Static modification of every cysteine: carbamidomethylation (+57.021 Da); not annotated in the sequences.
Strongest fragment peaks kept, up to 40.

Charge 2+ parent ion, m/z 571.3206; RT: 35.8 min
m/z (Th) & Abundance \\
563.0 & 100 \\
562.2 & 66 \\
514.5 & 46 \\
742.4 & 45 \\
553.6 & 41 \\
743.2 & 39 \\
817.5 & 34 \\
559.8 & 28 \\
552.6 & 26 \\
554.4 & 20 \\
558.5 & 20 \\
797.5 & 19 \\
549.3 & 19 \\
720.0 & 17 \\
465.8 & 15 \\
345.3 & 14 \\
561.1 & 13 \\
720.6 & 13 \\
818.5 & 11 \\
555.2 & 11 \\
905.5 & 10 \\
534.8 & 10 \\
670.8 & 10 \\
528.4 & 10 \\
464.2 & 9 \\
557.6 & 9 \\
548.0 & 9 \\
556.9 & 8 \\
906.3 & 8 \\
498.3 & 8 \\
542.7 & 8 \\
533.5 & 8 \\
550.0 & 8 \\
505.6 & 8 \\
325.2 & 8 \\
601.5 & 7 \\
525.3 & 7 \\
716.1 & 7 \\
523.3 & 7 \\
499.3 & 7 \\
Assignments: 325.2 b3, 464.2 y4, 465.8 y8^2, 514.5 y9^2, 523.3 b5-18, 562.2 prec-18^2, 601.5 y5, 817.5 y7, 818.5 y7 13C
Candidates:
- NPITDHLPTK[Label:13C(6)] | almost certain
Formula: C44[13C]6H82N14O16 | Calculated monoisotopic mass: 1140.6235 Da | Intensity explained: 27% | Backbone bonds with an ion: 5 of 9 | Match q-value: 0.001 | Organism: Saccharomyces cerevisiae

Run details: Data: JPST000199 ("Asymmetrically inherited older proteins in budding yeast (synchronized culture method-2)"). The specimen is from Saccharomyces cerevisiae. Recorded for this sample: run type: fraction series; material: daughter cells; time: one synchronized cell cycle from virgin G1 cells; fraction: 14. Peptides were generated by digestion with trypsin. Mass spectrometer used: LTQ Orbitrap. Fragment tolerance: 0.5 m/z.